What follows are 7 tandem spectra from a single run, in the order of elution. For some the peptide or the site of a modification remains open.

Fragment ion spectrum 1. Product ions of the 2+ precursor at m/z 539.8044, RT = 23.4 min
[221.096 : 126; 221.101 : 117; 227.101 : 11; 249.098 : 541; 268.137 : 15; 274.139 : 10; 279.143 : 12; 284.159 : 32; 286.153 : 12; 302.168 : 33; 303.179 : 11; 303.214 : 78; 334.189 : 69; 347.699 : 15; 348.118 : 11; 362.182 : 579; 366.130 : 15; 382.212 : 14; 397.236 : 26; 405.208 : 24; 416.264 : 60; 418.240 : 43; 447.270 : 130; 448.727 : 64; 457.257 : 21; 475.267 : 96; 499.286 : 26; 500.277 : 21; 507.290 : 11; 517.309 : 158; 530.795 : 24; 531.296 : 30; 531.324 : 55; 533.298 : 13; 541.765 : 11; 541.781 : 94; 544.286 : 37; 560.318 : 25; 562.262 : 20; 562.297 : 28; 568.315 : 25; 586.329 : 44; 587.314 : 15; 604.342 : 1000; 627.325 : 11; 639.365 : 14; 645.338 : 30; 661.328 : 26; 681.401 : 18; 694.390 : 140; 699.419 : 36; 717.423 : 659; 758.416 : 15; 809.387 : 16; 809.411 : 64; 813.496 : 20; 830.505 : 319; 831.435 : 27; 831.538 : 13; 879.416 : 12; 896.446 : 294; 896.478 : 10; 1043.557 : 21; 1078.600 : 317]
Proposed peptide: [Glu->pyro-Glu]-EHLISTLQR (confidence 75%)
Precursor neutral mass: 1077.594 Da
Labelled peaks: a2 = 221.10, b2 = 249.10, int IST-H2O = 284.16, y2-NH3 = 286.15, int IST = 302.17, y2 = 303.18, a3 = 334.19, b3 = 362.18, y3 = 416.26, a4 = 447.27, b4-H2O = 457.26, b4 = 475.27, y4-NH3 = 500.28, y4 = 517.31, prec-H2O++ = 530.80, prec-NH3++ = 531.30, b5-H2O = 544.29, b5 = 562.30, y5-H2O = 586.33, y5-NH3 = 587.31, y5 = 604.34, b6-H2O = 645.34, y6-H2O = 699.42, y6 = 717.42, b7-H2O = 758.42, y7 = 830.51, prec = 1078.60

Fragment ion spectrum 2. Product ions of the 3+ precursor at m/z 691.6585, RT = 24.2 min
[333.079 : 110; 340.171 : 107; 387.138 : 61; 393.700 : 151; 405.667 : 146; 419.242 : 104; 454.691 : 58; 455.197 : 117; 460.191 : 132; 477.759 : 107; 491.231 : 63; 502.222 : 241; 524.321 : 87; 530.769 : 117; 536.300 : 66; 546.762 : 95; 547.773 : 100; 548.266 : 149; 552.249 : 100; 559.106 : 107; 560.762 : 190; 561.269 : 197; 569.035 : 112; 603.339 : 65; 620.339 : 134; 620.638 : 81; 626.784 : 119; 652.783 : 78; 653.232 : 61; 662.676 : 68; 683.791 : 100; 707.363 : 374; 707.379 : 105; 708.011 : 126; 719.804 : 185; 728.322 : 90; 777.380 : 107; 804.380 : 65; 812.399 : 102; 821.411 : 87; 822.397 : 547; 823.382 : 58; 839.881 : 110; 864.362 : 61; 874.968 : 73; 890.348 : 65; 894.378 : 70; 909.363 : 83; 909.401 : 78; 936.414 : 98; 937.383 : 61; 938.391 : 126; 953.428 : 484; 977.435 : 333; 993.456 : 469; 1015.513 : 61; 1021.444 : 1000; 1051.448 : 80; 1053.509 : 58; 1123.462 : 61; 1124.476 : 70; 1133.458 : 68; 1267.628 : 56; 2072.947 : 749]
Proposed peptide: DGC[Carbamidomethyl]VHTHTLVMN[Deamidated]SSTGTVR (confidence 90%)
Matched intensity: 52%
Precursor neutral mass: 2071.954 Da
Labelled peaks: b8++ = 454.69, b9-H2O++ = 502.22, b10++ = 560.76, b10++ 13C = 561.27, y6 = 620.34, b12++ = 683.79, y7 = 707.36, y8-H2O = 804.38, y15-H2O++ = 812.40, y15++ = 821.41, y8 = 822.40, b8-H2O = 890.35, y9-NH3 = 936.41, y9 = 953.43, a9 = 993.46, b9 = 1021.44, prec = 2072.95

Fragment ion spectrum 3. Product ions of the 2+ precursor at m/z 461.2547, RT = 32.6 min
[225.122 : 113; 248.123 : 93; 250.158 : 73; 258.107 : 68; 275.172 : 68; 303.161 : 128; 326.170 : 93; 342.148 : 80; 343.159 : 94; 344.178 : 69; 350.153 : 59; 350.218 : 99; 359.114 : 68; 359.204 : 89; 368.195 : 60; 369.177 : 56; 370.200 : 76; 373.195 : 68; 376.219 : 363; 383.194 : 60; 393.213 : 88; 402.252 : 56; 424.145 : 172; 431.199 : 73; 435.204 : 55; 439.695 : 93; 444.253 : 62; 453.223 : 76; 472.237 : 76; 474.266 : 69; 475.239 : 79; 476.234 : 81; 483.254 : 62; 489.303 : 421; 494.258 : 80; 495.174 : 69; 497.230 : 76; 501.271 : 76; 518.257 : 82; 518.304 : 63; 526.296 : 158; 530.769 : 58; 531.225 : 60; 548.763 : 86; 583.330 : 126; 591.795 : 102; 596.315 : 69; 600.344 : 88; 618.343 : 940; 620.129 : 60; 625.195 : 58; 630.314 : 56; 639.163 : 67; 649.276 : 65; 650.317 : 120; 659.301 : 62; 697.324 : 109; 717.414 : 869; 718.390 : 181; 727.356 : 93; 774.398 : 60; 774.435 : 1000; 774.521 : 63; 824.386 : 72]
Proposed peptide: FGVELTGAK (confidence 99%)
Matched intensity: 44%
Precursor neutral mass: 920.495 Da
Labelled peaks: y3 = 275.17, y4 = 376.22, y5 = 489.30, y6 = 618.34, y7 = 717.41, y8 = 774.44

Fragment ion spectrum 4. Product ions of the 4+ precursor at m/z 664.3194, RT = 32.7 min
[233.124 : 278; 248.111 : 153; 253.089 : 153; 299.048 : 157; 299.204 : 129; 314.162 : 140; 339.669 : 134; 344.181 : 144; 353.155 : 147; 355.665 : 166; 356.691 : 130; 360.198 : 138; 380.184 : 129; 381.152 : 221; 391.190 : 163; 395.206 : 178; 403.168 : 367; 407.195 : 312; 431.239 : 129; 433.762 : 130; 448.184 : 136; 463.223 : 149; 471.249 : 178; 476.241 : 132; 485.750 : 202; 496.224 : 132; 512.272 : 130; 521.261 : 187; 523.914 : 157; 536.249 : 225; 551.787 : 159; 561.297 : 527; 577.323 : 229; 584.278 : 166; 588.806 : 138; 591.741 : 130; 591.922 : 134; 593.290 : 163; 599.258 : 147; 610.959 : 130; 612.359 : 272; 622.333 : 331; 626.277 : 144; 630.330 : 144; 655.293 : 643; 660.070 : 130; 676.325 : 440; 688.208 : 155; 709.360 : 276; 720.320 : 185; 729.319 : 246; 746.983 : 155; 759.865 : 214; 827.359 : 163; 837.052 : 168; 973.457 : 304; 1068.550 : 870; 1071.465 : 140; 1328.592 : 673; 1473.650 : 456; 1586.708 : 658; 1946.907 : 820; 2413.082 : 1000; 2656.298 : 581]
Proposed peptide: KIGADHSPYVIC[Carbamidomethyl]ELSGNHN[Deamidated]GSLER (confidence 90%)
Matched intensity: 41%
Precursor neutral mass: 2653.248 Da
Labelled peaks: b3 = 299.20, int GADH = 381.15, int IC[Carbamidomethyl]E = 403.17, y7++ = 407.20, b9-H2O++ = 476.24, y10++ = 536.25, y5 = 561.30, y11-NH3++ = 584.28, b6 = 622.33, prec-NH3++++ = 660.07, y6 = 676.33, b7 = 709.36, y17++ = 973.46, b10 = 1068.55, y10 = 1071.47, y13 = 1473.65, y14 = 1586.71, y22 = 2413.08

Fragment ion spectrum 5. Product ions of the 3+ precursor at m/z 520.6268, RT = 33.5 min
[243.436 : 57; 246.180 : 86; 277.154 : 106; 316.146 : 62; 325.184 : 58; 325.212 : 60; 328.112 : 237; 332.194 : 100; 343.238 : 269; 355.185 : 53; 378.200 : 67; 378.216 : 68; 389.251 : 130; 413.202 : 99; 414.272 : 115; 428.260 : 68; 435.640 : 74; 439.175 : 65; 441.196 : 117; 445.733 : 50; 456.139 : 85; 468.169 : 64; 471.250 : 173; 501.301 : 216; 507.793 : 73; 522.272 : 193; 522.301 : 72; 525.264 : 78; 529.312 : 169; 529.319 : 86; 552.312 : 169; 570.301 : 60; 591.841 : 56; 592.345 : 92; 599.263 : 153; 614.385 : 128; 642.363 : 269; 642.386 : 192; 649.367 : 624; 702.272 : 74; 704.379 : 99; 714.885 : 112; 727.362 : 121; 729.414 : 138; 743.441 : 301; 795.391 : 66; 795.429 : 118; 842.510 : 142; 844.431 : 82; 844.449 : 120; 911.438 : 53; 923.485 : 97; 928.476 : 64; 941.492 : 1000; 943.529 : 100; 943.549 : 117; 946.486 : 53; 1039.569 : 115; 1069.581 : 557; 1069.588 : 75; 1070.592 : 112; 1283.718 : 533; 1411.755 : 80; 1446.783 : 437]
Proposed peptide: LYTIKPDDISAPVK (confidence 99%)
Matched intensity: 44%
Precursor neutral mass: 1558.859 Da
Labelled peaks: y2 = 246.18, b2 = 277.15, int PDD = 328.11, b3 = 378.20, y4 = 414.27, int PDDI = 441.20, y9++ = 471.25, y5 = 501.30, y11++ = 591.84, int PDDISA = 599.26, y6 = 614.39, y12++ = 642.36, y13-H2O++ = 714.89, y7 = 729.41, y9-H2O = 923.49, b8-H2O = 928.48, y9 = 941.49, b8 = 946.49, y10 = 1069.59, y12 = 1283.72, y13 = 1446.78

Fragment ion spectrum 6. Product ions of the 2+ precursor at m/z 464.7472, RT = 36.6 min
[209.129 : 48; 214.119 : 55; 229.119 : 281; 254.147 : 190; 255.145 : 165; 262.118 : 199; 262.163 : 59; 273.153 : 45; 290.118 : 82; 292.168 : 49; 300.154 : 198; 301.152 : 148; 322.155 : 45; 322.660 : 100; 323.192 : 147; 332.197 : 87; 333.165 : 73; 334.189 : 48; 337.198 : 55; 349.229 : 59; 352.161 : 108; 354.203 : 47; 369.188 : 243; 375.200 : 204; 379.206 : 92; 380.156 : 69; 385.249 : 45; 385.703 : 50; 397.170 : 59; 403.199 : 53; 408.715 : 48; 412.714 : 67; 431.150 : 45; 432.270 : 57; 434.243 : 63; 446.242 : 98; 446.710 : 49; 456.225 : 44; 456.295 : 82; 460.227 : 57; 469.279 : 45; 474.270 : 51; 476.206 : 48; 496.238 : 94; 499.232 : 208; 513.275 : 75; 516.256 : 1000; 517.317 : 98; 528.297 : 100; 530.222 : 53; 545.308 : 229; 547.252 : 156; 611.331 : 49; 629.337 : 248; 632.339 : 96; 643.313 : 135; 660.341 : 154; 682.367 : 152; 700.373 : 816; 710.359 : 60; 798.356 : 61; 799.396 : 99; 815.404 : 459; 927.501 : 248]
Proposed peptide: LDALFNVH (confidence 99%)
Matched intensity: 52%
Precursor neutral mass: 927.480 Da
Labelled peaks: int NV = 214.12, b2 = 229.12, y2 = 255.15, int FN = 262.12, b3 = 300.15, int ALF = 332.20, y3-NH3 = 352.16, y3 = 369.19, int LFN = 375.20, int ALFN = 446.24, int LFNV = 474.27, y4-NH3 = 499.23, y4 = 516.26, y5 = 629.34, y6 = 700.37, y7 = 815.40

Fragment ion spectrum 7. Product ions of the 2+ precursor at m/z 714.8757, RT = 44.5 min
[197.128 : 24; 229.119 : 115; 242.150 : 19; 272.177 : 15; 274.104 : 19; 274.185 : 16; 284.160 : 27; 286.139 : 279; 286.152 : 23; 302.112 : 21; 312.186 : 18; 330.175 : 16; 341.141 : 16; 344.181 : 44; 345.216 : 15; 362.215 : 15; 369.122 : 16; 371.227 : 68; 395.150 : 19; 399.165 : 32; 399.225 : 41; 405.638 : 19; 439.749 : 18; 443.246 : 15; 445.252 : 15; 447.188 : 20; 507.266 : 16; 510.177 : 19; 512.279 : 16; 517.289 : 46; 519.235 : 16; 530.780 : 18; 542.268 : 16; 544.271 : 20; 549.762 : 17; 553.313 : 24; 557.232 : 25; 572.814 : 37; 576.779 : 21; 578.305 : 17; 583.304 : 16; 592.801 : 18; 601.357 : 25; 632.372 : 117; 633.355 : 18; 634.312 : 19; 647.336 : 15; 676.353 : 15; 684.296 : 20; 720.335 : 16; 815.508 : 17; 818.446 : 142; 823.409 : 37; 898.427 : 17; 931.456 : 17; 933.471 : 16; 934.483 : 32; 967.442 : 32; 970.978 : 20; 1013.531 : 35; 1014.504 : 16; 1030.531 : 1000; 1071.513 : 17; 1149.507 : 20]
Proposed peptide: DLGLPDWGTLSVR (confidence 99%)
Matched intensity: 63%
Precursor neutral mass: 1427.737 Da
Labelled peaks: b2 = 229.12, y2 = 274.19, b3 = 286.14, int DW = 302.11, a4 = 371.23, int PDW = 399.17, b4 = 399.23, int PDWGT = 557.23, y6 = 632.37, y7 = 818.45, y8 = 933.47, y9 = 1030.53

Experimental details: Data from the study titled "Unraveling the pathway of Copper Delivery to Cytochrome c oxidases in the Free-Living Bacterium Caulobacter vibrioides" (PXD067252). Sample source (organism): Caulobacter vibrioides NA1000. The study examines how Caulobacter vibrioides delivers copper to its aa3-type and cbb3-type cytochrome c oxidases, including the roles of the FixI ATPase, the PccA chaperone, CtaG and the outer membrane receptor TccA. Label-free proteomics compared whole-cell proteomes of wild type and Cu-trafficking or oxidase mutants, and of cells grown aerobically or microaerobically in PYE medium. The sample: strain: NA1000; material: whole cells. The peptides result from digestion with trypsin. Instrument of acquisition: timsTOF Pro.